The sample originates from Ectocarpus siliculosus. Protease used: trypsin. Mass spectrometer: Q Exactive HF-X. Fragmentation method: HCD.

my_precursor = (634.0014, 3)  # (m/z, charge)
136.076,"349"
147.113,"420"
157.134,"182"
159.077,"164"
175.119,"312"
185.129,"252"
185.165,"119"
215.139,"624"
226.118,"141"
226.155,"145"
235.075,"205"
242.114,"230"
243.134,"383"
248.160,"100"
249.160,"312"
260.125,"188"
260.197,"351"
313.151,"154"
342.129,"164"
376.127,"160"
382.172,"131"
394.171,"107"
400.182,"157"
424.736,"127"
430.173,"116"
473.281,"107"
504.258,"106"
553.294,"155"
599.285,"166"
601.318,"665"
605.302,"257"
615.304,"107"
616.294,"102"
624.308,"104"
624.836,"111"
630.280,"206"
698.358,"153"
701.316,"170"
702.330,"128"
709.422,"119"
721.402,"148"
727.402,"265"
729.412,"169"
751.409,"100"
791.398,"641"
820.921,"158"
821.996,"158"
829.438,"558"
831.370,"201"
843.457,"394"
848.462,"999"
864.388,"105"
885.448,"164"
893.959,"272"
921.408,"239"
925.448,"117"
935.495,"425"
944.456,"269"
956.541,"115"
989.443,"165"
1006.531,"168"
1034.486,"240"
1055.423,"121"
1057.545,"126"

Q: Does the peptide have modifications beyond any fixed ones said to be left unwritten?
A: No, none to report.

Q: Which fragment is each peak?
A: 147.113 is y1, 260.197 is y2, 601.318 is y5, 729.412 is y6, 843.457 is y7, 956.541 is y8, 721.402 is y12^2, 829.438 is y14^2, 553.294 is y14^3, 893.959 is y15^2, 243.134 is b2, 831.370 is b7, 944.456 is b8, 1057.545 is b9, 820.921 is y14-NH3^2, 885.448 is y15-NH3^2, 215.139 is a2, 342.129 is PDE internal

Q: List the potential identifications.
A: IESEKEDLINKPDEIK, probability 99%
Probably co-isolated: TGTASPATQLYR [z=2] - 159.077 is b2, 175.119 is y1, 260.125 is b3, 751.409 is y6, 848.462 is y7, 935.495 is y8, 1006.531 is y9